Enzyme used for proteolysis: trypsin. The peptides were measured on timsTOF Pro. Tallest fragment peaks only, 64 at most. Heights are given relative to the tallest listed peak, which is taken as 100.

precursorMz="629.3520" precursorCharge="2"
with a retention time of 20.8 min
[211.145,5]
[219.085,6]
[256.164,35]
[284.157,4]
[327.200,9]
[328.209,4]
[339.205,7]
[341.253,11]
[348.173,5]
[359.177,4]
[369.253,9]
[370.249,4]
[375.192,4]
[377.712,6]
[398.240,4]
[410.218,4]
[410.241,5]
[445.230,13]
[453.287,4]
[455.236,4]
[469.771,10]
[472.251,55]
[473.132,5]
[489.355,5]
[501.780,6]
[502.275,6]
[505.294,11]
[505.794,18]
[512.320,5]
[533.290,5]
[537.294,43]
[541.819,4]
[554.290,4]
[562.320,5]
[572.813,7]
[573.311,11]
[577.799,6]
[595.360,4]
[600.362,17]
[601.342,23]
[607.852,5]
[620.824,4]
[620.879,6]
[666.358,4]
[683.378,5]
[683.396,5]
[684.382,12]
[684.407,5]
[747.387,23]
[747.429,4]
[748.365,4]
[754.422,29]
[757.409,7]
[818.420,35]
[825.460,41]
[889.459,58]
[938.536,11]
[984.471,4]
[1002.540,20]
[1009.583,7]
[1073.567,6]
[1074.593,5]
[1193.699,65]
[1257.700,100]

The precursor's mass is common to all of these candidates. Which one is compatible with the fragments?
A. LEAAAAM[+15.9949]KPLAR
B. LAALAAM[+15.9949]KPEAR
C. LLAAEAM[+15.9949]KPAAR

Select B (LAALAAM[+15.9949]KPEAR).

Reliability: 0.99
Fragment ions: 1257.700 is prec+ | 889.459 is y8+ | 472.251 is y4+ | 537.294 is y10++ | 825.460 is y8-CH4SO+ | 256.164 is b3+ | 818.420 is y7+ | 754.422 is y7-CH4SO+ | 747.387 is y6+ | 1002.540 is y9+ | 445.230 is y8++ | 341.253 is a4+ | 938.536 is y9-CH4SO+ | 505.294 is y10-CH4SO++ | 327.200 is internal AALA | 369.253 is b4+ | 572.813 is y11++ | 1009.583 is y10-CH4SO+ | 501.780 is y9++ | 1073.567 is y10+ | 533.290 is b11-H2O++ | 375.192 is y3+